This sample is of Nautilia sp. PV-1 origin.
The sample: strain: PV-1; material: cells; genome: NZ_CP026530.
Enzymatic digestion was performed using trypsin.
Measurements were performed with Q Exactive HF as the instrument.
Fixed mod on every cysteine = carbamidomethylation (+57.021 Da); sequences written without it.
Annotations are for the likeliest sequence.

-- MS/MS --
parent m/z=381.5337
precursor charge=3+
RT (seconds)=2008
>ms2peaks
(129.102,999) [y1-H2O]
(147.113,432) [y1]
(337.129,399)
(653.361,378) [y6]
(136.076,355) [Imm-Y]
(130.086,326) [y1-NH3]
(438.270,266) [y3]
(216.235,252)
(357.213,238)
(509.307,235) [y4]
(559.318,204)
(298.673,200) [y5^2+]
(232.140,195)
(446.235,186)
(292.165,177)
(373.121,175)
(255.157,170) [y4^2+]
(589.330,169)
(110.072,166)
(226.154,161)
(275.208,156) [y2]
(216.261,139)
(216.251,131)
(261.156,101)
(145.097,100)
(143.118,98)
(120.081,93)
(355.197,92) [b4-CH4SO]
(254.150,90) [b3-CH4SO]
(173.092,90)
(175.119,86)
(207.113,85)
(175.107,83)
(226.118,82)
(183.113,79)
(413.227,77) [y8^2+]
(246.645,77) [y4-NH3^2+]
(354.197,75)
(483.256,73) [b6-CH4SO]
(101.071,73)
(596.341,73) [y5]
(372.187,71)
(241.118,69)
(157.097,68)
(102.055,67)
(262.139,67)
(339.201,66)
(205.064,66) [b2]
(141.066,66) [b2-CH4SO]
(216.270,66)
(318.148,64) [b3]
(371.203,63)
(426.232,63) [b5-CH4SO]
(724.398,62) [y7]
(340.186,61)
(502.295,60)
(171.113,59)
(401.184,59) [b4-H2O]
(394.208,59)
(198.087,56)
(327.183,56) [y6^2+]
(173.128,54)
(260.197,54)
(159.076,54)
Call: M[+15.9949]GITAGSAYKK [0.99]
Modified residues: oxidation on M1
Monoisotopic mass: 1141.5801 Da
Error: -0.8 ppm
Bond coverage: 9 of 10
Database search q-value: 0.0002
From protein: DNA gyrase subunit A (gyrA, B9L8W8)
Order taken from the database: M1-G2